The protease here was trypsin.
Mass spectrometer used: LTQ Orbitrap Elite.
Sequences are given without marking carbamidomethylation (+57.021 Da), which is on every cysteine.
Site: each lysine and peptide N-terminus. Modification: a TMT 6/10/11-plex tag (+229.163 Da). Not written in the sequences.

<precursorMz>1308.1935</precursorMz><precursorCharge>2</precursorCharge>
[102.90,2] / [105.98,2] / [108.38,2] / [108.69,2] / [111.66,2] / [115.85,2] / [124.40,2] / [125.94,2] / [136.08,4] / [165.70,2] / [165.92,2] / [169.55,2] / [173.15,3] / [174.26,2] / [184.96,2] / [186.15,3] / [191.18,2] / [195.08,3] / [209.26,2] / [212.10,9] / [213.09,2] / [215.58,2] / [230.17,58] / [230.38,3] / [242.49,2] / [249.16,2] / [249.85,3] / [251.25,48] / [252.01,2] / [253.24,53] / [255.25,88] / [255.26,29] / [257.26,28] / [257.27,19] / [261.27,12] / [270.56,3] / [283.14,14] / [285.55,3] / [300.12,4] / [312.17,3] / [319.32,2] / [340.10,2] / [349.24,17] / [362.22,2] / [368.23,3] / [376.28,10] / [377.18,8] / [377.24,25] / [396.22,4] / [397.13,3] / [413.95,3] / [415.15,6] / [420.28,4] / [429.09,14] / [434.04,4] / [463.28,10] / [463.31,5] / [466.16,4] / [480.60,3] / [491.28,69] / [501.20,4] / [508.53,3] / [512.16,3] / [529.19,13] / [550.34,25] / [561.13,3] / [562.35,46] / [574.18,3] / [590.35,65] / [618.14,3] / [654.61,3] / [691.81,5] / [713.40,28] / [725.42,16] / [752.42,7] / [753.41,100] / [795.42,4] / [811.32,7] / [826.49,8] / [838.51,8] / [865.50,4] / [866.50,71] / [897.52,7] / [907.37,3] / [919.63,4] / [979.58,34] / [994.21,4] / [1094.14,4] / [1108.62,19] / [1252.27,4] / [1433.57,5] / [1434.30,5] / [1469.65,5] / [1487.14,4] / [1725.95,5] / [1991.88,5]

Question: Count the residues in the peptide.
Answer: The peptide has 19 residues.

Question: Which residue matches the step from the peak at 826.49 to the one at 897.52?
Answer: A gap of 71.03 fits alanine (A), residue mass 71.04.

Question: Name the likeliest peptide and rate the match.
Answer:
1. FNVYLLPDSDNPNAIYSSK (99%)

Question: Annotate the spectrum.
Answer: 136.08 -> imm(Y), 212.10 -> int(NP), 213.09 -> int(PD), 230.17 -> tag ion, 283.14 -> int(PNA), 300.12 -> int(PDS), 349.24 -> a1, 376.28 -> y1, 377.18 -> int(NVY), 377.24 -> b1, 396.22 -> int(PNAI), 415.15 -> int(PDSD), 463.28 -> a2, 463.31 -> y2, 491.28 -> b2, 529.19 -> int(PDSDN), 550.34 -> y3, 562.35 -> a3, 590.35 -> b3, 713.40 -> y4, 725.42 -> a4, 753.41 -> b4, 826.49 -> y5, 838.51 -> a5, 866.50 -> b5, 897.52 -> y6, 979.58 -> b6, 1108.62 -> y8

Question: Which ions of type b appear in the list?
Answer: b1, b2, b3, b4, b5 and b6.

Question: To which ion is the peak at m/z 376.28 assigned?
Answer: That peak, m/z 376.28, is y1: the last residue (K), charge 1+.

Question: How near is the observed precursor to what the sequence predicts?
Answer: Calc. m/z 1308.1915, error +1.5 ppm.